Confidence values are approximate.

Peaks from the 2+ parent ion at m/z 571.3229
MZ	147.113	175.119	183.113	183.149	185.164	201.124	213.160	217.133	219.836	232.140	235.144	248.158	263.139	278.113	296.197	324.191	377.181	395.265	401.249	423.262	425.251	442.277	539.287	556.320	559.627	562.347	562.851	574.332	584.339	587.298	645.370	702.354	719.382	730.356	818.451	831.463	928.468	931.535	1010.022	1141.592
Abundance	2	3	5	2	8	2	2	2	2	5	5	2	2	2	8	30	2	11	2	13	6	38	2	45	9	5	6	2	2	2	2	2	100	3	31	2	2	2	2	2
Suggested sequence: (-17.03)-QVIVYNPLGR
How sure: very high, 99%
Chemical formula: C53H84N14O14
Monoisotopic mass: 1140.6291 Da
Share of listed intensity explained: 86%
Bond coverage: 7 of 9
Species: Homo sapiens
Observed mass: 1140.631 Da
Matched peaks:
m/z 175.119: y1+
m/z 232.140: y2+
m/z 442.277: y4+
m/z 556.320: y5+
m/z 719.382: y6+
m/z 818.451: y7+
m/z 931.535: y8+
m/z 324.191: b3+
m/z 423.262: b4+
m/z 425.251: y4-NH3+
m/z 702.354: y6-NH3+
m/z 183.113: a2+
m/z 296.197: a3+
m/z 395.265: a4+
m/z 185.164: int VI-CO
m/z 213.160: int VI
m/z 235.144: int VY-CO
m/z 263.139: int VY
m/z 278.113: int YN
m/z 377.181: int VYN

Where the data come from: This sample is of Homo sapiens origin. Experimental condition: strain: NB4; material: cells; medium: RPMI-1640; method: label-free nanoLC-MS/MS, Q Exactive, Top10 HCD. Fragmentation was carried out by HCD.